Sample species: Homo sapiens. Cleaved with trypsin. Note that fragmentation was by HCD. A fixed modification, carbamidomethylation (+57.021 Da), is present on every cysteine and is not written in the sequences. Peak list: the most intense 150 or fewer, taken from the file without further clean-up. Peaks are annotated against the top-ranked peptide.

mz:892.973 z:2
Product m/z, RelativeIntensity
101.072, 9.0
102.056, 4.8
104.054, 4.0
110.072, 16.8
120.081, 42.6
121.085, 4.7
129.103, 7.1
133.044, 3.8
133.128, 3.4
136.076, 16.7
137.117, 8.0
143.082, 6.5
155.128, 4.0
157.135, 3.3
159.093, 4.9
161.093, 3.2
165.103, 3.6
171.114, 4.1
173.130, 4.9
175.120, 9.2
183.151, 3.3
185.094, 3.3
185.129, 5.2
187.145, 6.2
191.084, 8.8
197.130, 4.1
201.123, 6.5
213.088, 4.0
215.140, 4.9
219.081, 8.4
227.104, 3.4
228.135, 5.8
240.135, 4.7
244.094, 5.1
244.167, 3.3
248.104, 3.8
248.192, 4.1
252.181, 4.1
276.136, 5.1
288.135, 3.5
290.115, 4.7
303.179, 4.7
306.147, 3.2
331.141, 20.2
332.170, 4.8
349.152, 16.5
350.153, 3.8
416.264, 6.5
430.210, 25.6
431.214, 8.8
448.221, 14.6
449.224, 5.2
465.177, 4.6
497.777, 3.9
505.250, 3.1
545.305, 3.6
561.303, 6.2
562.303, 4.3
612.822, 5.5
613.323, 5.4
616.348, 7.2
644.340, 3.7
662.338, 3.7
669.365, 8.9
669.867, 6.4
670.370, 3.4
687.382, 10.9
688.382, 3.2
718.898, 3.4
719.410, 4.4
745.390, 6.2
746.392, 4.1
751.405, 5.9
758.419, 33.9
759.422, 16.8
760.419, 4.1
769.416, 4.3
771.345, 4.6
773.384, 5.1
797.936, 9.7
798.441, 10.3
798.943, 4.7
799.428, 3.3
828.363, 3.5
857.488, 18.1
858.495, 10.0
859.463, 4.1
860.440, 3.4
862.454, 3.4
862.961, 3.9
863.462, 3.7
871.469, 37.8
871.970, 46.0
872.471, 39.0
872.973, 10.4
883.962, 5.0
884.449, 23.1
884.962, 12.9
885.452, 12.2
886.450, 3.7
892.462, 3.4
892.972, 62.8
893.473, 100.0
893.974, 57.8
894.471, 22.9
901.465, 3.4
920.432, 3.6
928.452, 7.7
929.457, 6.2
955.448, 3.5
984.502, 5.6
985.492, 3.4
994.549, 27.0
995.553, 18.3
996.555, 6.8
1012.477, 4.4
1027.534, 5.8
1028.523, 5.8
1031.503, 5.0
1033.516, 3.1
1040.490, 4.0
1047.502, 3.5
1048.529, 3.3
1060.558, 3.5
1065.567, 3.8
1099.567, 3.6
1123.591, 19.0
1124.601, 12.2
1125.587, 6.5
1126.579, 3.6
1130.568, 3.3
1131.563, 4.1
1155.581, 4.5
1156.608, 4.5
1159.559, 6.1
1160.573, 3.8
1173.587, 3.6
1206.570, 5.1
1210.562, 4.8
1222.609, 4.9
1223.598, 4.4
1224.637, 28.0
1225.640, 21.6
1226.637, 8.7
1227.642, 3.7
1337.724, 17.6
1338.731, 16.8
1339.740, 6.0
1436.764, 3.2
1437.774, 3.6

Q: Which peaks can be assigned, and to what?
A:
y1: 175.120
y3: 303.179
y4: 416.264
y5: 545.305
y6: 616.348
y7: 687.382
y8: 758.419
y9: 857.488
y10: 994.549
y10++: 497.777
y11: 1123.591
y12: 1224.637
y12++: 612.822
y13: 1337.724
y13++: 669.365
y14++: 718.898
y15++: 769.416
y16++: 797.936
b1: 191.084
b2: 248.104
b3: 349.152
b4: 448.221
b5: 561.303
b8: 928.452
b9: 1027.534
b3-H2O: 331.141
b4-H2O: 430.210
b6-H2O: 644.340
b7-H2O: 773.384
prec-H2O++: 883.962
prec++: 892.972
int(AA): 143.082
int(VA): 171.114
int(TV-CO): 173.130
int(LT-CO): 187.145
int(LT-H2O): 197.130
int(TV): 201.123
int(LT): 215.140
immonium E: 102.056
immonium H: 110.072
immonium F: 120.081
immonium F isotope: 121.085
b3 isotope: 350.153
b4-H2O isotope: 431.214
b4 isotope: 449.224
b5 isotope: 562.303
y12++ isotope: 613.323
y13++ isotope: 669.867
y13++ 2nd isotope: 670.370
y7 isotope: 688.382
y8 isotope: 759.422
y8 2nd isotope: 760.419
y16++ isotope: 798.441
y16++ 2nd isotope: 798.943
y9 isotope: 858.495
prec++ isotope: 893.473
prec++ 2nd isotope: 893.974
prec++ 3rd isotope: 894.471
b8 isotope: 929.457
y10 isotope: 995.553
y10 2nd isotope: 996.555
y11 isotope: 1124.601
y12 isotope: 1225.640
y12 2nd isotope: 1226.637
y12 3rd isotope: 1227.642
y13 isotope: 1338.731
y13 2nd isotope: 1339.740

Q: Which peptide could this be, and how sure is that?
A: [Carbamyl]-FGTVLTEHVAAAELGAR, 0.99

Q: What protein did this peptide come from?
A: 5-hydroxymethyl-dUMP N-hydrolase (DNPH1, O43598), residues 49 to 65.

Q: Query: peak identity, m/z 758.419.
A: m/z 758.419: y8, the last 8 residues (AAAELGAR), charge 1+.

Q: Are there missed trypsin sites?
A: No missed cleavages.